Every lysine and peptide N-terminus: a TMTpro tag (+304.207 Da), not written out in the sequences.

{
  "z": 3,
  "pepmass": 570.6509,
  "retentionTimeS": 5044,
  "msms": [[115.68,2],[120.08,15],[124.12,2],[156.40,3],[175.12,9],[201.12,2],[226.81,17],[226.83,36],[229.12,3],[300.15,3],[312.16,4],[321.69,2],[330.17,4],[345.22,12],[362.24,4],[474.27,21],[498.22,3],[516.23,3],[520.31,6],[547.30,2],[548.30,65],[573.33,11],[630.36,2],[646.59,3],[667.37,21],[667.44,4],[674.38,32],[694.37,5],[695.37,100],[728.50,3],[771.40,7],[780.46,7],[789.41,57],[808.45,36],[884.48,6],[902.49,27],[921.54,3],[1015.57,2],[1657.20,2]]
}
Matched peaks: 175.12: y1, 345.22: y3, 474.27: y4, 573.33: y5, 674.38: y6, 789.41: y7, 902.49: y8, 1015.57: y9, 362.24: b1, 548.30: b3, 695.37: b4, 808.45: b5, 921.54: b6, 771.40: y7-18, 884.48: y8-18, 520.31: a3, 667.37: a4, 780.46: a5, 201.12: int. TV, 229.12: int. ID, 300.15: int. VEA, 312.16: int. IDT-18, 330.17: int. IDT, 120.08: immonium F
Likeliest peptide: GGEFIIDTVEAVR [99%]
Molecular formula: C70[13C]7H125N17[15N]2O24
Share of listed intensity explained: 84%

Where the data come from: Enzyme: trypsin. The mass spectrometer was Orbitrap Fusion Lumos.